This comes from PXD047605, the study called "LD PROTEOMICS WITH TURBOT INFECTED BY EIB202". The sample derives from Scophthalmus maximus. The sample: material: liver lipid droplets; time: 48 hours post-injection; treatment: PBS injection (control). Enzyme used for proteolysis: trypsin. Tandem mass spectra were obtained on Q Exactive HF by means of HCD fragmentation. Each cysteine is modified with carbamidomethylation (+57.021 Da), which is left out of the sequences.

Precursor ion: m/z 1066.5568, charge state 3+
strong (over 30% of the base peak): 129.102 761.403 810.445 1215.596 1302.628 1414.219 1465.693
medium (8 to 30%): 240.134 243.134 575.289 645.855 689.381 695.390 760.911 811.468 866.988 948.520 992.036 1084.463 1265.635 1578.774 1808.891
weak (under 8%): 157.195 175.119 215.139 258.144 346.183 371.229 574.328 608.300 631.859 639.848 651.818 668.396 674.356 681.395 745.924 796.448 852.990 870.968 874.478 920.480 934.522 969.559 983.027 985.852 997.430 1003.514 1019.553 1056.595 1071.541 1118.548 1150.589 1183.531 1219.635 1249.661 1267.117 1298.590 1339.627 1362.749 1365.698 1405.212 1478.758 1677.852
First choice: LEKPSISLTSPHVMVIYSPDEISVTQGNR, probability 0.99
Monoisotopic mass: 3196.6438 Da; Share of listed intensity explained: 67%; Cleavages seen: 20 of 28; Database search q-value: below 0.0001; Precursor neutral mass: 3196.649 Da
Identified fragments: 175.119 is y1; 215.139 is a2; 240.134 is internal EK-H2O; 243.134 is b2; 258.144 is internal EK; 346.183 is y3; 371.229 is b3; 575.289 is y5; 608.300 is y11^2; 645.855 is b12^2; 651.818 is y12^2; 668.396 is b6; 674.356 is y6; 695.390 is b13^2; 760.911 is b14^2; 810.445 is b15^2; 866.988 is b16^2; 874.478 is y8; 948.520 is b17^2; 969.559 is b9; 983.027 is b18-H2O^2; 985.852 is y27^3; 992.036 is b18^2; 1003.514 is y9; 1056.595 is b10; 1071.541 is y19^2; 1118.548 is y10; 1215.596 is y11; 1265.635 is y23^2; 1302.628 is y12; 1365.698 is y25^2; 1405.212 is y26-H2O^2; 1414.219 is y26^2; 1465.693 is y13; 1578.774 is y14; 1677.852 is y15; 1808.891 is y16